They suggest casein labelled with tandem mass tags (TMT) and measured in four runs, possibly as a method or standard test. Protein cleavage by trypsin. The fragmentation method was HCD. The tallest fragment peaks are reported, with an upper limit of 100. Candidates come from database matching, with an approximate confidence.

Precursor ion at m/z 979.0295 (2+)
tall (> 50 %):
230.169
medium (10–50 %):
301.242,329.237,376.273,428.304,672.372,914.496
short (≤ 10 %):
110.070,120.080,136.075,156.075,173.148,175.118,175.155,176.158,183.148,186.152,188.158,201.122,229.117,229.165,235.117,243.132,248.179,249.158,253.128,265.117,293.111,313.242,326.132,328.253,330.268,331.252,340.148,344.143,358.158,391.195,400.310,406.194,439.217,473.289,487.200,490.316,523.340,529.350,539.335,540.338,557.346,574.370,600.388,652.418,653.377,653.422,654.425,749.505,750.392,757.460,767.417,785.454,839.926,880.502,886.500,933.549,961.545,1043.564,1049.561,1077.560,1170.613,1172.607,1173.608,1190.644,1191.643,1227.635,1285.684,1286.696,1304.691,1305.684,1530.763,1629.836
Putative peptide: (+229.16)-VVEDIEYLNYNK(+229.16)
Estimated confidence: 99%
Molecular formula: C84[13C]8H143N17[15N]2O27
Theoretical neutral mass: 1956.0610 Da
Precursor mass error: -8.4 ppm
Cleavages seen: 11 of 11
Peak annotations: cleaved tag = 230.169, b4 = 672.372, y1 = 376.273, b1 = 329.237, a1 = 301.242, b6 = 914.496, b2 = 428.304, y2 = 490.316, imm. Y = 136.075, b5 = 785.454, b7 = 1077.560, b3 = 557.346, y3 = 653.377, y4 = 767.417, b3-H2O = 539.335, internal-VED = 344.143, a2 = 400.310, y4-NH3 = 750.392, y5 = 880.502, y6 = 1043.564, internal-VED-H2O = 326.132, a6 = 886.500, internal-EDI = 358.158, y2-NH3 = 473.289, a7 = 1049.561, internal-VE = 229.117, y8 isotope = 1286.696, b8 = 1190.644, y7 isotope = 1173.608, y7 = 1172.607, internal-VE-CO = 201.122, a5 = 757.460, a3 = 529.350, internal-IE = 243.132, y8 = 1285.684, b9 = 1304.691, internal-EDIE = 487.200, internal-EY = 293.111, internal-EY-CO = 265.117, internal-YLN = 391.195, internal-IEY = 406.194, internal-EDI-H2O = 340.148